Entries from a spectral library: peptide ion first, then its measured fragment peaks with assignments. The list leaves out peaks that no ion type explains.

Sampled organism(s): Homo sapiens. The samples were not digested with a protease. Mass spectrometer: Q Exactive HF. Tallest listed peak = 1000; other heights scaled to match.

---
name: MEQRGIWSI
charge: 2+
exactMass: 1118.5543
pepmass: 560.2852
mz: [102.055,104.053,132.102,159.092,201.124,219.135,233.096,246.124,261.091,274.119,358.182,405.214,455.273,485.733,545.252,602.273,687.363,715.358,731.422,842.452,859.481,873.442,883.425,884.411,901.437,960.475,970.459,988.469,988.524]
y: [15,51,174,201,68,398,78,15,72,76,13,67,17,17,42,41,302,603,51,17,242,443,22,15,1000,112,126,639,214]
annotation: ["E immonium","M immonium","y1","W immonium","y2-H2O","y2","a2","internal WS-CO","b2","internal WS","b6^2","y3","internal QRGI","b8-H2O^2","b4","b5","a6","b6","y6","y7-NH3","y7","a7","b7-H2O","b7-NH3","b7","a8","b8-H2O","b8","y8"]
Probability correct: 0.99

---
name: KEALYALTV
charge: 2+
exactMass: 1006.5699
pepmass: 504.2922
mz: [102.055,118.087,136.076,157.134,173.093,185.129,197.129,201.088,201.124,215.140,219.135,235.108,240.135,258.146,286.177,311.172,314.209,329.183,332.219,338.687,348.193,385.246,419.231,436.748,442.268,605.332,648.374,658.359,676.369,761.459,771.446,789.453,861.476,872.490,873.474,890.501]
y: [23,209,71,27,25,33,23,49,118,64,589,22,46,35,32,40,41,42,23,23,47,31,74,29,100,214,103,35,846,180,53,1000,38,155,59,391]
annotation: ["E immonium","y1","Y immonium","internal AL-CO","internal EA-CO","internal AL","internal LT-H2O","internal EA","y2-H2O","internal LT","y2","internal YA","b2-H2O","b2","internal ALT","b3-H2O","y3-H2O","b3","y3","b6^2","internal ALY","y4-H2O","internal ALYA","b8-H2O^2","b4","b5","a6","b6-H2O","b6","a7","b7-H2O","b7","y8-H2O","b8-H2O","b8-NH3","b8"]
Probability correct: 0.99

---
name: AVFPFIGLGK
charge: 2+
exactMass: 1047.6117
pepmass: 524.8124
mz: [120.081,129.103,143.118,171.113,187.108,204.135,217.134,245.129,318.182,374.241,415.235,487.325,528.320,634.394,731.447,732.412,878.516]
y: [222,30,151,115,29,23,27,36,30,57,20,57,30,120,1000,16,608]
annotation: ["F immonium","y1-H2O","a2","b2","y2-NH3","y2","internal FP-CO","internal FP","b3","y4","b4","y5","internal PFIGL","y6","y7","b7","y8"]
Probability correct: 0.99